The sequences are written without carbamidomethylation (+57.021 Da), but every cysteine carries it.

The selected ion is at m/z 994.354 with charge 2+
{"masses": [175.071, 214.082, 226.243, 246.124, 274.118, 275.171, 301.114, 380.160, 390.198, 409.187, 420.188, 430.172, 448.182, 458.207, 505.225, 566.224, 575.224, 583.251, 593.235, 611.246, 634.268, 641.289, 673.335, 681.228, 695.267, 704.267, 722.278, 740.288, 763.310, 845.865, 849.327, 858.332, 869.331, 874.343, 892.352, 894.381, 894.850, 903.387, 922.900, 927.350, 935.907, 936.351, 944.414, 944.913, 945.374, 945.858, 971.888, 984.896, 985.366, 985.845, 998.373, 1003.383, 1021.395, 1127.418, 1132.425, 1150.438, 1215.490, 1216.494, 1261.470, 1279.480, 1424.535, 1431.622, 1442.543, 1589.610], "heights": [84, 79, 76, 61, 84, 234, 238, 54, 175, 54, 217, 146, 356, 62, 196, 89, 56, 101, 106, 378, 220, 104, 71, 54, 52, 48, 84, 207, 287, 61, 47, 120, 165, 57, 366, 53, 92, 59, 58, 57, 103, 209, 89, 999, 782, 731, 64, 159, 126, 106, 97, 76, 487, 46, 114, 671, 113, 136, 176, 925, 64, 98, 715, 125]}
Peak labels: 275.171 is y3 +GAK, 390.198 is y4 +D, 505.225 is y5 +D, 634.268 is y6 +E, 763.310 is y7 +E, 892.352 is y8 +E, 1021.395 is y9 +E, 1150.438 is y10 +E, 1279.480 is y11 +E, 1442.543 is y12 +Y, 1589.610 is y13 +F, 175.071 is b2 +SS, 874.343 is y8-H2O, 1003.383 is y9-H2O, 1132.425 is y10-H2O, 1261.470 is y11-H2O, 1424.535 is y12-H2O, 858.332 is y15-H3PO4 2+, 214.082 is b3-H2O, 301.114 is b4-H3PO4, 448.182 is b5-H3PO4, 611.246 is b6-H3PO4, 740.288 is b7-H3PO4, 869.331 is b8-H3PO4, 998.373 is b9-H3PO4, 1127.418 is b10-H3PO4, 985.845 is prec-NH3 2+
Sequence: SSGS[Phospho]FYEEEEEEDDGAK - very likely, 95%
Modified residues: phosphorylation on S4; Molecular formula: C78H111N18O41P; Intensity explained: 55%; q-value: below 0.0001

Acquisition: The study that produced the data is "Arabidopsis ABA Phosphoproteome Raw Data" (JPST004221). The origin of the sample is Arabidopsis thaliana. Enzyme: trypsin. Spectra were recorded on Q Exactive using HCD fragmentation.